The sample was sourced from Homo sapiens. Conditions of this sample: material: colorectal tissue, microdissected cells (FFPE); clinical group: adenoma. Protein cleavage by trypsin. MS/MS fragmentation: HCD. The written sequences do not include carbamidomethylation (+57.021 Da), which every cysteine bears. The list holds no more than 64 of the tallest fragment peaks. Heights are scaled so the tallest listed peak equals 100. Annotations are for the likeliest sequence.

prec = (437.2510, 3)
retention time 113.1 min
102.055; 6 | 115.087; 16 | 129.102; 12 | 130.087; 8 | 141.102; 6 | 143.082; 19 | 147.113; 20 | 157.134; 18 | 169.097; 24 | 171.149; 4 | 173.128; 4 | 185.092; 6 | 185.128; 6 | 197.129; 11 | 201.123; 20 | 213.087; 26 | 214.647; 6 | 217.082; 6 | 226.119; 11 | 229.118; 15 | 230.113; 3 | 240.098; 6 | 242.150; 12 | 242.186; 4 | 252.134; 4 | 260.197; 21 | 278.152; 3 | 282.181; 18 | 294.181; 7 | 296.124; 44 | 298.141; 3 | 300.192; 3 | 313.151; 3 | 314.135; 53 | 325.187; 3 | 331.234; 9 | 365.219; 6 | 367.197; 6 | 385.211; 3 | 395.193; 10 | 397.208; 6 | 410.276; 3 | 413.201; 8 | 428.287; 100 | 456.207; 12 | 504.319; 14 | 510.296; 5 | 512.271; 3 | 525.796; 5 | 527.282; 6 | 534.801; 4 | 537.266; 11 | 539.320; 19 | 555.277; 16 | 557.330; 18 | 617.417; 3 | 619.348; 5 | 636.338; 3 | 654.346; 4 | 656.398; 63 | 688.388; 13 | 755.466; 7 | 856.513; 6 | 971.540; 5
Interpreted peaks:
147.113	y1+
260.197	y2+
331.234	y3+
428.287	y4+
214.647	y4++
557.330	y5+
656.398	y6+
755.466	y7+
856.513	y8+
971.540	y9+
534.801	y10++
143.082	b2+
242.150	b3+
555.277	b6+
654.346	b7+
129.102	y1-H2O+
130.087	y1-NH3+
242.186	y2-H2O+
410.276	y4-H2O+
539.320	y5-H2O+
525.796	y10-H2O++
537.266	b6-H2O+
636.338	b7-H2O+
115.087	a2+
527.282	a6+
141.102	int(PA-CO)
157.134	int(AL-CO)
169.097	int(PA)
173.128	int(TV-CO)
185.092	int(PD-CO)
185.128	int(AL)
197.129	int(VP)
201.123	int(TV)
213.087	int(PD)
217.082	int(DT)
229.118	int(VE)
282.181	int(PAL)
296.124	int(PDT-H2O)
298.141	int(EPA)
300.192	int(TVV)
314.135	int(PDT)
397.208	int(VEPA)
413.201	int(VPDT)
512.271	int(PDTVV)
102.055	immonium E
Proposed sequence: AAVPDTVVEPALK - confident
PTMs: none
Elemental formula: C59H100N14O19
Calculated monoisotopic mass: 1308.7289 Da
Error: +1.7 ppm
Backbone bonds with an ion: 11 of 12
Precursor neutral mass: 1308.731 Da
Order not fixed by the main ion series: none